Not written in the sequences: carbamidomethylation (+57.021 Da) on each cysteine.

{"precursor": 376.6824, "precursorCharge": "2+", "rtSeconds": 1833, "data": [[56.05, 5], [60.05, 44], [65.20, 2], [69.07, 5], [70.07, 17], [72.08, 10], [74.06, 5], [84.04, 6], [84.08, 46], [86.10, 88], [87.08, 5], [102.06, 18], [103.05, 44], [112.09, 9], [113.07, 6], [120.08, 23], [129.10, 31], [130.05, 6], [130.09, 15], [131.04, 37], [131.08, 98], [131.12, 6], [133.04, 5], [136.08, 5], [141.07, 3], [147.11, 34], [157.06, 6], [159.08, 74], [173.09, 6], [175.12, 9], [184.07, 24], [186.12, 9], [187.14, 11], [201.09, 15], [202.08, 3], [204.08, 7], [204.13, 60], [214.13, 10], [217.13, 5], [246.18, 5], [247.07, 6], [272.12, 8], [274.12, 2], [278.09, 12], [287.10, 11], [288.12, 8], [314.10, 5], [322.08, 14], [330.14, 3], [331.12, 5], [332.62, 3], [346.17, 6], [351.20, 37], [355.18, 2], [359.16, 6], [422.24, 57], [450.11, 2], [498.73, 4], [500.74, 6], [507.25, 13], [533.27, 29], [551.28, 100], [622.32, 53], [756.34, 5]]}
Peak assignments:
m/z 147.11: y1 +K
m/z 204.13: y2 +G
m/z 351.20: y3 +F
m/z 422.24: y4 +A
m/z 551.28: y5 +E
m/z 622.32: y6 +A
m/z 131.04: b1 +(carb)-S
m/z 202.08: b2 +A
m/z 331.12: b3 +E
m/z 129.10: y1-H2O
m/z 130.09: y1-NH3
m/z 186.12: y2-H2O
m/z 533.27: y5-H2O
m/z 184.07: b2-H2O
m/z 103.05: a1
m/z 173.09: int(AE-CO)
m/z 201.09: int(AE)
m/z 272.12: int(AEA)
m/z 60.05: imm S
m/z 84.04: imm E-H2O
m/z 84.08: imm K-NH3
m/z 102.06: imm E
m/z 120.08: imm F
Match: (carb)-SAEAFGK
Reliability: probable, 90%
Calculated mass: 751.3501 Da
Residues whose order the peaks leave open: none

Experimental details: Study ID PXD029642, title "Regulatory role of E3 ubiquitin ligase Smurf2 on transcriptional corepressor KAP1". Taxonomy: Homo sapiens. Conditions of this sample: strain: HEK293T; material: cells; genotype: FLAG-KAP1 overexpression. Proteins were subjected to digestion with trypsin. Instrument = Q Exactive; fragmentation = HCD.